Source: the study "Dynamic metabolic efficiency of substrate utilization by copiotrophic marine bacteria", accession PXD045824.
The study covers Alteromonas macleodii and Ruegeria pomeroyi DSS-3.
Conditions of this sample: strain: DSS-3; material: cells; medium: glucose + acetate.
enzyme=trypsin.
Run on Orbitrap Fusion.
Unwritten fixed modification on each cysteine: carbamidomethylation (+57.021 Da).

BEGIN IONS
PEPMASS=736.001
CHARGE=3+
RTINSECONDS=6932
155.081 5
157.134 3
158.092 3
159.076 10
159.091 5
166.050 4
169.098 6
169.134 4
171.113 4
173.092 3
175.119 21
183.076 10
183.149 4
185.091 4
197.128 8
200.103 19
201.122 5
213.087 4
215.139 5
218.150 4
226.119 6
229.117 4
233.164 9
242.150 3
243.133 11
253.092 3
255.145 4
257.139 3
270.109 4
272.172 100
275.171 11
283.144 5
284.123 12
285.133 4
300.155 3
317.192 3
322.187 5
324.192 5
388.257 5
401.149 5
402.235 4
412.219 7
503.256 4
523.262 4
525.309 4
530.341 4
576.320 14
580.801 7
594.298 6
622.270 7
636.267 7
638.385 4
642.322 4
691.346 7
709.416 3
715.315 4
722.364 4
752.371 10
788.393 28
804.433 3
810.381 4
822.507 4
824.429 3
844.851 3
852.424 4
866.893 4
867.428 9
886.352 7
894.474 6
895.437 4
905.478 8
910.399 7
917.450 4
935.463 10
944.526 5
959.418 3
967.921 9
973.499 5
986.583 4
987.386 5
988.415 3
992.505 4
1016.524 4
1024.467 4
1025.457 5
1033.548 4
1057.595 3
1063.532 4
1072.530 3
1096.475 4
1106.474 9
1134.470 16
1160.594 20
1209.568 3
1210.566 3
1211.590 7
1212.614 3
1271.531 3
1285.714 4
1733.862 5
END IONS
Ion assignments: 218.150 [y_2]; 275.171 [y_3]; 388.257 [y_4]; 576.320 [y_6]; 691.346 [y_7]; 788.393 [y_8]; 935.463 [y_9]; 1072.530 [y_10]; 866.893 [y_16(2+)]; 910.399 [y_17(2+)]; 967.921 [y_18(2+)]; 1024.467 [y_19(2+)]; 159.076 [b_2]; 886.352 [b_9]; 987.386 [b_10]; 1134.470 [b_11]; 1271.531 [b_12]; 636.267 [b_12(2+)]; 201.122 [y_2-NH3]; 917.450 [y_9-H2O]; 959.418 [y_18-NH3(2+)]; 1106.474 [a_11]; 242.150 [int IGA]; 270.109 [int PDG]; 300.155 [int AID]; 401.149 [int PDGM]
Matches: {"SAIDSGAFDTFHFPDGMIGAK and a sodium ion in place of a proton (+21.982 Da), position not fixed by the fragments": "good"}
Protein match: Branched-chain amino acid ABC transporter, periplasmic substrate-binding protein (SPO1939, Q5LS31)
Residues: 241-261
Species: Ruegeria pomeroyi